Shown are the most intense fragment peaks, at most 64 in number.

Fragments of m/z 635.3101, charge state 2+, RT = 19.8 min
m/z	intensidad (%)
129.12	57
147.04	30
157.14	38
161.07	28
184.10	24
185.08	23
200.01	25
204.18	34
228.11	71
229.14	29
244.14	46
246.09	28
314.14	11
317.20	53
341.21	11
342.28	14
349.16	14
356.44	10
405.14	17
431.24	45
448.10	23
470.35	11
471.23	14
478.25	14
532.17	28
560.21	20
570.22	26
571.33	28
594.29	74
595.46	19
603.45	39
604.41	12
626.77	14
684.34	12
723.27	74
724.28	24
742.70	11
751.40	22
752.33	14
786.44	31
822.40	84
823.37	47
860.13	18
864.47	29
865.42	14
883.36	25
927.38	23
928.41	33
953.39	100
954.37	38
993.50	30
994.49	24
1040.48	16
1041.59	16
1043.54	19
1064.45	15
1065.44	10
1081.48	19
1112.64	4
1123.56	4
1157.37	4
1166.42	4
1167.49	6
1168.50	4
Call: TSQMVEYGQVK
Probability correct: 99%
PTMs: none
Chemical formula: C54H88N14O19S
Calculated monoisotopic mass: 1268.6071 Da
Mass error: -1.1 ppm
Bonds covered: 8 of 10
Termini: one end was not made by the enzyme
Residues the ladder does not order: T1-S2, G8-Q9
Fragment assignments: y1 147.04, y2 246.09, y4 431.24, y5 594.29, y6 723.27, y7 822.40, y8 953.39, y9 1081.48, b3 317.20, b4 448.10, b10 1123.56, y1-H2O 129.12, y2-H2O 228.11, y9-NH3 1064.45, a2 161.07, y5 isotope 595.46, y6 isotope 724.28, y7 isotope 823.37, y8 isotope 954.37, y9-NH3 isotope 1065.44

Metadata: The proteins were cleaved with trypsin. Spectra were acquired by HCD fragmentation; the instrument was Orbitrap Fusion. Fragment masses are of low resolution, good to about 0.5 m/z.